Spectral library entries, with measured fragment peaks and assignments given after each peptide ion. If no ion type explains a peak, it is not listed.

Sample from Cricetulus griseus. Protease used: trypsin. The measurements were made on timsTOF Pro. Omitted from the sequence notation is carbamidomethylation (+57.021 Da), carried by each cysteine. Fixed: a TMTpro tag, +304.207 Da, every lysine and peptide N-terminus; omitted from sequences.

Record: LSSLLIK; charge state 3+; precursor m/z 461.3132
390.304 21 a1
418.298 49 b1
451.319 71 y1
477.332 11 a2
487.321 12 b2-H2O
505.331 58 b2
574.351 60 b3-H2O
592.360 100 b3
677.454 31 a4
687.436 4 b4-H2O
705.449 21 b4
Posterior probability: 95%

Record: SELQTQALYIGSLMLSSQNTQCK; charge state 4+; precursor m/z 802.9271
136.076 100 Imm-Y
451.319 20 y1
521.290 26 b2
611.351 43 y2
634.372 46 b3
739.410 18 y3
762.429 43 b4
840.448 15 y4
863.474 20 b5
954.501 14 y5
973.526 14 b6-H2O
991.541 20 b6
1044.548 29 b7-H2O
1062.570 82 b7
1175.645 10 b8
Posterior probability: 99%